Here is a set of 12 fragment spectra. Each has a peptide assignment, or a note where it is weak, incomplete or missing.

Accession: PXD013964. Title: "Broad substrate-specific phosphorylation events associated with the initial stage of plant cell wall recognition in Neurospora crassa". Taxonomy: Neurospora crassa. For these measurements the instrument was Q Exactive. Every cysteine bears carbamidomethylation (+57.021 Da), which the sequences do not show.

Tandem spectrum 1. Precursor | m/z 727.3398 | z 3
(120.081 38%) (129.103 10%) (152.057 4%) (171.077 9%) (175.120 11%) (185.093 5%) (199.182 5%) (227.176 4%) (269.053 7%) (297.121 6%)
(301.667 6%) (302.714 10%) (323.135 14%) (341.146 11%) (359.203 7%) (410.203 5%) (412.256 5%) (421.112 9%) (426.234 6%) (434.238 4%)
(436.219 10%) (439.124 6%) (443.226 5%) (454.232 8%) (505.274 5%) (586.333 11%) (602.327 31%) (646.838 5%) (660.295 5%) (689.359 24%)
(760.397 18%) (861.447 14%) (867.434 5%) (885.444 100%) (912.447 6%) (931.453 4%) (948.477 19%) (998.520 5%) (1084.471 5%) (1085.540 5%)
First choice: no reliable match

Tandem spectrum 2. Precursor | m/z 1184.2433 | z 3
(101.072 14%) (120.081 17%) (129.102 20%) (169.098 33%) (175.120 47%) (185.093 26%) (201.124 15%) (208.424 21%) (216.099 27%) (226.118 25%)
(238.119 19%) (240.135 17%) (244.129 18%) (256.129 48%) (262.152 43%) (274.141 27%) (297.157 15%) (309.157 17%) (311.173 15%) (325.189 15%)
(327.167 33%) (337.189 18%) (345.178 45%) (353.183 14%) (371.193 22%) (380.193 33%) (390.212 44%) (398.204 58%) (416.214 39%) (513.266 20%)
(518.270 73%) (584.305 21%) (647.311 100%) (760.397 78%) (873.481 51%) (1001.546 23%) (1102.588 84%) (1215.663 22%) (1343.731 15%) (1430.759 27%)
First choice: none found

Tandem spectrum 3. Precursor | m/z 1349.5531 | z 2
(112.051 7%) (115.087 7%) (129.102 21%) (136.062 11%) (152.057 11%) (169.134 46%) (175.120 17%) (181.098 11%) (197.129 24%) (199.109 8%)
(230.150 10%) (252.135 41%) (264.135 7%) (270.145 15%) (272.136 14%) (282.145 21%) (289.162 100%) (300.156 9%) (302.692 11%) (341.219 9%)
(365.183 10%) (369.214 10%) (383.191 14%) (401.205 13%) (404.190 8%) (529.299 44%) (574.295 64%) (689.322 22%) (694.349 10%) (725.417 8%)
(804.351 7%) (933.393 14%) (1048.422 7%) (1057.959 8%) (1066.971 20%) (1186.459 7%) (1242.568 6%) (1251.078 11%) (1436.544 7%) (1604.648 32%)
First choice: none found

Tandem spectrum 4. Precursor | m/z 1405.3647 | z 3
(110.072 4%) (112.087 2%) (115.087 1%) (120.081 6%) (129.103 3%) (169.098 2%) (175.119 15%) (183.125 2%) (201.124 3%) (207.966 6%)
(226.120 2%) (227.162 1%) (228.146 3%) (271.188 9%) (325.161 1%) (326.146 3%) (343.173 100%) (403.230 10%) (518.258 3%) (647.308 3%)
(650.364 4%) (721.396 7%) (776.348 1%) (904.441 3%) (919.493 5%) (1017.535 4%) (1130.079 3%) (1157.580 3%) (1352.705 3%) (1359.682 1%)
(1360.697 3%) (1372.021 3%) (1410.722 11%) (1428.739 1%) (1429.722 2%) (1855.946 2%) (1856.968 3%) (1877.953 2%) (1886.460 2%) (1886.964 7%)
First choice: RADPPIAPTPQNTPLNTAPISSHAQQPGVAS(+79.97)IKEEDLDR at M+2 (confidence 90%)
Assigned peaks:
110.072  imm H
112.087  imm R-NH3
169.098  internal AP
175.119  y1
201.124  internal IS
226.120  internal PQ
228.146  b2
325.161  b3-H2O
326.146  b3-NH3
343.173  b3
403.230  y3
518.258  y4
647.308  y5
650.364  b6
721.396  b7
776.348  y6
904.441  y7
919.493  b9
1017.535  y8
1130.079  y21-H3PO4(2+)
1157.580  y10-H3PO4
1352.705  b26(2+)
1359.682  b13
1360.697  b13 13C
1372.021  parent-H3PO4(3+)
1410.722  y13-H3PO4
1428.739  y27-H3PO4(2+)
1429.722  b28(2+)
1855.946  b18
1856.968  b18 13C
1877.953  y35-H2O(2+)
1886.460  y36-H3PO4(2+)
1886.964  y35(2+)

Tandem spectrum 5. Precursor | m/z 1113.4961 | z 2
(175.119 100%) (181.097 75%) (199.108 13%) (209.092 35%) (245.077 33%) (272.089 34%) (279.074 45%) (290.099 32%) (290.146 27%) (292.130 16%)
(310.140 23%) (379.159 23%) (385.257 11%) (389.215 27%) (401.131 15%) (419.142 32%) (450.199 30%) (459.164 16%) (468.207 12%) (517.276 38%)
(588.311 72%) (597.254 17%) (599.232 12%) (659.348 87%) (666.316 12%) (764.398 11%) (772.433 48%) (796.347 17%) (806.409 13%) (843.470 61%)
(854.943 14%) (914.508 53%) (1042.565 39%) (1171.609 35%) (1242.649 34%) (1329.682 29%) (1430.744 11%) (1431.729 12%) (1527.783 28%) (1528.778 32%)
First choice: none found

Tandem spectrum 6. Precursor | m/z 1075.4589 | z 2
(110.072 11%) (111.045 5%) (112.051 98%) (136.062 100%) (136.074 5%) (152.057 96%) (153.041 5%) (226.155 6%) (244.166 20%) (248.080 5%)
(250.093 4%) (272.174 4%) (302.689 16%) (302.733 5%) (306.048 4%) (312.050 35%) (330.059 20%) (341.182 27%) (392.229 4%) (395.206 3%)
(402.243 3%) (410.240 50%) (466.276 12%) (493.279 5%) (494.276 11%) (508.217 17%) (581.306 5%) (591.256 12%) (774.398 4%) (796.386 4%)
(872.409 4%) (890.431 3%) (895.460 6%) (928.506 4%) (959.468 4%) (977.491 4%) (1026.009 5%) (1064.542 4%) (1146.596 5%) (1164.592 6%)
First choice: none found

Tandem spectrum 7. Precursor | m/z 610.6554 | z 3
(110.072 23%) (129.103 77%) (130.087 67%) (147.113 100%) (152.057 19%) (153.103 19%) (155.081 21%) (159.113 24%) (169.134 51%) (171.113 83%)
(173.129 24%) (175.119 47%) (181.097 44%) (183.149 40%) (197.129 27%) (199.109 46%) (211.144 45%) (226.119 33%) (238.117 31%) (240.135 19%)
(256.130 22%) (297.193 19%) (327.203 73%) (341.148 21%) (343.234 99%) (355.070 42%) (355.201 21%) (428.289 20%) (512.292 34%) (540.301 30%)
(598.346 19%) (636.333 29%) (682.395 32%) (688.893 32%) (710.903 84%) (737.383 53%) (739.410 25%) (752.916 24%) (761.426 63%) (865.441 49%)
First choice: unassigned

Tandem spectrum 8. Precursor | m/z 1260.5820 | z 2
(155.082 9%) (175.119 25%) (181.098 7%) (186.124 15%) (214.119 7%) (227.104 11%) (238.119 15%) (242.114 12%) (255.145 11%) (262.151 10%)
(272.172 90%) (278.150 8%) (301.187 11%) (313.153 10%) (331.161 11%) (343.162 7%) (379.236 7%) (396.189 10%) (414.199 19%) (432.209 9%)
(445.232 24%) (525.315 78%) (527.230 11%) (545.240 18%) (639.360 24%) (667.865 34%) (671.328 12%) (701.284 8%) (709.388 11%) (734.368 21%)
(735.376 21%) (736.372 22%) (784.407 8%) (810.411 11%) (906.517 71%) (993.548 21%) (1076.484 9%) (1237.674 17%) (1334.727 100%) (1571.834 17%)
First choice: TSAATMSSNPGT(+79.97)PPFSPGLNPGVPR (confidence 90%)
Assigned peaks:
155.082  internal PG
175.119  y1
242.114  b3-H2O
255.145  y2-NH3
272.172  y2
313.153  b4-H2O
331.161  b4
414.199  b5-H2O
432.209  b5
525.315  y5
545.240  b6-H2O
639.360  y6
667.865  y13(2+)
709.388  y14-H3PO4(2+)
906.517  y9
993.548  y10
1237.674  y12
1334.727  y13
1571.834  y16-H3PO4

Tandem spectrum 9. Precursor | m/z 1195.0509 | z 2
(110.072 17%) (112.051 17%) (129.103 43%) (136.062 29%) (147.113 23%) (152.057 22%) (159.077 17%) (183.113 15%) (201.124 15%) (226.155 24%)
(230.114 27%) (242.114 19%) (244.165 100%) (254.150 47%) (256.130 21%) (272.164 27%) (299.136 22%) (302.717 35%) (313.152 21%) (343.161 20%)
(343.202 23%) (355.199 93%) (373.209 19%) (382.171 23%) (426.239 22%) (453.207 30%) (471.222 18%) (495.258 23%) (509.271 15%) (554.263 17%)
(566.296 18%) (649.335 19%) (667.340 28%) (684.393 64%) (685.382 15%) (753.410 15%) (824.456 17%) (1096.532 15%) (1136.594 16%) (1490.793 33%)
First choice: no confident match

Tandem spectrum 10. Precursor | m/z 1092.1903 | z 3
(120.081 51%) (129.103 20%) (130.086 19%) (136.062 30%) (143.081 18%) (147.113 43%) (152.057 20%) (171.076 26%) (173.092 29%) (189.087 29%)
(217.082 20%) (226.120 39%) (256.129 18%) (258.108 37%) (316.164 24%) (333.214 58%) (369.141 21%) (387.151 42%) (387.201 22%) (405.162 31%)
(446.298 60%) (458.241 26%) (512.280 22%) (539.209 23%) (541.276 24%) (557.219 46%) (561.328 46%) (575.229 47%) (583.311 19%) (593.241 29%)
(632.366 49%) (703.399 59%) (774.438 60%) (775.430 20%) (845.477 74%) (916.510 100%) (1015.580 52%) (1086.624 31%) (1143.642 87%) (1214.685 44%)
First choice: unassigned

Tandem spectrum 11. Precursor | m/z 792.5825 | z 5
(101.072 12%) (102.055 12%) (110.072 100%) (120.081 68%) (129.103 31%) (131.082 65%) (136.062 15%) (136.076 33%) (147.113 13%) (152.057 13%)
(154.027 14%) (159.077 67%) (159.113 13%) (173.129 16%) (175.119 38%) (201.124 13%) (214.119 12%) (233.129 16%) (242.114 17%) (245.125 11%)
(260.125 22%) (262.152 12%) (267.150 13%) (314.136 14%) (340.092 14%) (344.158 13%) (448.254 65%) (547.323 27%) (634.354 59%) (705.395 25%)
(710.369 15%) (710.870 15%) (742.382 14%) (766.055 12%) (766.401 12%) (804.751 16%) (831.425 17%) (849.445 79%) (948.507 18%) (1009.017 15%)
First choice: unassigned

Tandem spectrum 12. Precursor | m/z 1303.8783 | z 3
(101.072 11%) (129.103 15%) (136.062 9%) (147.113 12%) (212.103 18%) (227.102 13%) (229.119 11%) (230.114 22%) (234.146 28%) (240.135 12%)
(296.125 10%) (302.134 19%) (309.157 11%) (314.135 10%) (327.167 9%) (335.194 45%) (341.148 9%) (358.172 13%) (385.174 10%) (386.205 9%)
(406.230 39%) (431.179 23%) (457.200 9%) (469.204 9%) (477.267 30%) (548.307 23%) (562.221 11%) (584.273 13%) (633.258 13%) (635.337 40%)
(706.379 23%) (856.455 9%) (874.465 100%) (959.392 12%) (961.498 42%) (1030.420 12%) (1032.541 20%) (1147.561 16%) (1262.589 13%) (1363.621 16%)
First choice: unidentified